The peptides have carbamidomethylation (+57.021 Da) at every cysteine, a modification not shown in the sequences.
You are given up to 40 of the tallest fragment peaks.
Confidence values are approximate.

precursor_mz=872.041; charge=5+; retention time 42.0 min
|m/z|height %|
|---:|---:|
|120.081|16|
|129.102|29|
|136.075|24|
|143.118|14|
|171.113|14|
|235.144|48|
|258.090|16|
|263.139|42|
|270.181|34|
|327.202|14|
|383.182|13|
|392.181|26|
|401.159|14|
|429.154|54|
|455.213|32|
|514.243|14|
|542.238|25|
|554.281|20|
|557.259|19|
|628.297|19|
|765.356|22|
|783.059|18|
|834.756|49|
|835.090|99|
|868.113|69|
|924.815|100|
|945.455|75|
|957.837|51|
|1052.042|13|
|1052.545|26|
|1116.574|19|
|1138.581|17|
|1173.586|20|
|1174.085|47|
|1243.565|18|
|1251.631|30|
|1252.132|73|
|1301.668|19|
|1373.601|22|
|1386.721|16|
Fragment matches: {"120.081": "immonium F", "136.075": "immonium Y", "235.144": "a2", "263.139": "b2", "270.181": "int IVG", "327.202": "int NIV", "383.182": "y6^2+", "392.181": "b3", "429.154": "int PCGN", "455.213": "int PIED", "542.238": "int PCGNI", "554.281": "int PIEDV", "557.259": "y4", "628.297": "y5", "765.356": "y6", "834.756": "y22^3+", "835.090": "y22^3+ iso1", "945.455": "b8", "1052.042": "y18^2+", "1052.545": "y18^2+ iso1", "1173.586": "y20^2+", "1174.085": "y20^2+ iso1", "1243.565": "y10", "1251.631": "y22^2+", "1252.132": "y22^2+ iso1", "1373.601": "b12"}
Proposed peptide: YVEPIEDVPCGNIVGLVGVDQFLVKTGTITTFEHAHNMR (prob. 90%)
Modified residues: only the fixed ones
Chemical formula: C194H303N51O59S2
Bond coverage: 11 of 38
Protein match: Elongation factor 2 (EEF2, P13639)
Protein positions: 457-495

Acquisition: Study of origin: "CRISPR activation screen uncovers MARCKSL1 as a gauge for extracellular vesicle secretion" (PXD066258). The sample under study is from Homo sapiens. The digestion used trypsin. Fragmentation | HCD.